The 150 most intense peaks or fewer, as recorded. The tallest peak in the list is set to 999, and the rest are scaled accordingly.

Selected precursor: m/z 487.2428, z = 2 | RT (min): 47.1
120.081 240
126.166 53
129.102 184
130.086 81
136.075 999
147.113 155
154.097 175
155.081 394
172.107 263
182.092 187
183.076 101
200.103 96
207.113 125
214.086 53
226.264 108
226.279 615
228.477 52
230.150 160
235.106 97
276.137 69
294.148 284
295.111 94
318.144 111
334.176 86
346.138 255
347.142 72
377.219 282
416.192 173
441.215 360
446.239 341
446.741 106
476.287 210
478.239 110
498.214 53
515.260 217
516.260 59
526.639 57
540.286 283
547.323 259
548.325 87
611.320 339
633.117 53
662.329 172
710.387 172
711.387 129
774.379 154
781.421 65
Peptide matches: {"QAYAVFM[Oxidation]K": "firm"}
Modified residues: oxidation on M7; Elemental formula: C45H68N10O12S; Monoisotopic mass: 972.4739 Da; Mass error: -2.9 ppm; Intensity explained: 75%; Protein: Large ribosomal subunit protein uL4 C-terminal domain-containing protein (CHLRE_09g397697v5, A8J0I0); Position in protein: 50-57; Organism: Chlamydomonas reinhardtii
Identified fragments:
m/z 147.11: y1
m/z 294.15: y2
m/z 441.22: y3
m/z 540.29: y4
m/z 611.32: y5
m/z 774.38: y6
m/z 200.10: b2
m/z 129.10: y1-H2O
m/z 130.09: y1-NH3
m/z 230.15: y2-CH4SO
m/z 276.14: y2-H2O
m/z 377.22: y3-CH4SO
m/z 476.29: y4-CH4SO
m/z 547.32: y5-CH4SO
m/z 710.39: y6-CH4SO
m/z 781.42: y7-CH4SO
m/z 182.09: b2-H2O
m/z 183.08: b2-NH3
m/z 346.14: b3-NH3
m/z 416.19: b4-H2O
m/z 515.26: b5-H2O
m/z 662.33: b6-H2O
m/z 172.11: a2
m/z 478.24: p-H2O²⁺
m/z 207.11: internal-AY-CO
m/z 235.11: internal-AY
m/z 295.11: internal-FM[Oxidation]
m/z 334.18: internal-YAV
m/z 120.08: F immonium
m/z 136.08: Y immonium
m/z 347.14: b3-NH3 isotope
m/z 516.26: b5-H2O isotope
m/z 548.33: y5-CH4SO isotope
m/z 711.39: y6-CH4SO isotope

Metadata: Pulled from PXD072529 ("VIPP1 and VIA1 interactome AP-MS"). Species in the dataset: Synechocystis sp. PCC 6803 and Chlamydomonas reinhardtii. Recorded for this sample: extract: co-immunoprecipitation eluate, in-gel trypsin digest. Protein cleavage by trypsin. These are HCD spectra.